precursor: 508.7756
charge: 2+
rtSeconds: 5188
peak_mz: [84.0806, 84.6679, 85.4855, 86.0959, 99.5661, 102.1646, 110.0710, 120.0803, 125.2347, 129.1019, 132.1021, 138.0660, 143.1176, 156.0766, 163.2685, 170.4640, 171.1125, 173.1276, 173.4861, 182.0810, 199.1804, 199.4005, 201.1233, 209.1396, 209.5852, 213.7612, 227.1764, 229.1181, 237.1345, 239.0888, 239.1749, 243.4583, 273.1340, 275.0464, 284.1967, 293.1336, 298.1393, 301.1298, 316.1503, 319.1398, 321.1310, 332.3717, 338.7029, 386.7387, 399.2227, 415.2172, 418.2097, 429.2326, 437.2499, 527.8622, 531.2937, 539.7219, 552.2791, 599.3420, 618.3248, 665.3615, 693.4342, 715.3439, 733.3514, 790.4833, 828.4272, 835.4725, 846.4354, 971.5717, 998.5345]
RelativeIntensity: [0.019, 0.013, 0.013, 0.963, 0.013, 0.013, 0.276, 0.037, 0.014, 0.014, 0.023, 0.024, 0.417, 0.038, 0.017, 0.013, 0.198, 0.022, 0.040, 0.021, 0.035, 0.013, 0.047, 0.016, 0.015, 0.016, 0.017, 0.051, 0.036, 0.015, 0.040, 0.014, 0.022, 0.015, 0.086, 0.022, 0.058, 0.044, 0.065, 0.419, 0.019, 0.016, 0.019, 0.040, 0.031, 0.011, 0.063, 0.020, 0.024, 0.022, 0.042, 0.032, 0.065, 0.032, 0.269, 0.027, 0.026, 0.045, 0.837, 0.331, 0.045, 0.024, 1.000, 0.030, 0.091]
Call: GLIDSLVHY [99%]
Monoisotopic mass: 1015.5338 Da
Precursor mass error: +2.8 ppm
Intensity explained: 82%
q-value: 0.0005
Source protein: Plakophilin-2 (PKP2, Q99959)
Observed mass: 1015.537 Da
Stretches of unproven order: G1-L2
Fragment ions: 182.0810 is y1, 319.1398 is y2, 418.2097 is y3, 531.2937 is y4, 618.3248 is y5, 733.3514 is y6, 846.4354 is y7, 171.1125 is b2, 284.1967 is b3, 399.2227 is b4, 599.3420 is b6, 835.4725 is b8, 301.1298 is y2-H2O, 715.3439 is y6-H2O, 828.4272 is y7-H2O, 143.1176 is a2, 173.1276 is internal SL-CO, 199.1804 is internal LI-CO, 201.1233 is internal SL, 209.1396 is internal VH-CO, 227.1764 is internal LI, 229.1181 is internal ID, 237.1345 is internal VH, 298.1393 is internal IDS-H2O, 316.1503 is internal IDS, 415.2172 is internal DSLV, 429.2326 is internal LIDS, 437.2499 is internal SLVH, 86.0959 is imm(L/I), 110.0710 is imm(H)

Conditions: Material from Homo sapiens was analysed. Sample details: run type: fraction series; strain: SK-N-MC expressing HLA-A*02:01; material: cells; health: Ewing sarcoma; treatment: untreated; extract: HLA class I peptides (bb7.2 immunoprecipitation); fraction: 9. Data were acquired on peptides that had not been treated with a protease. Instrument | Orbitrap Fusion.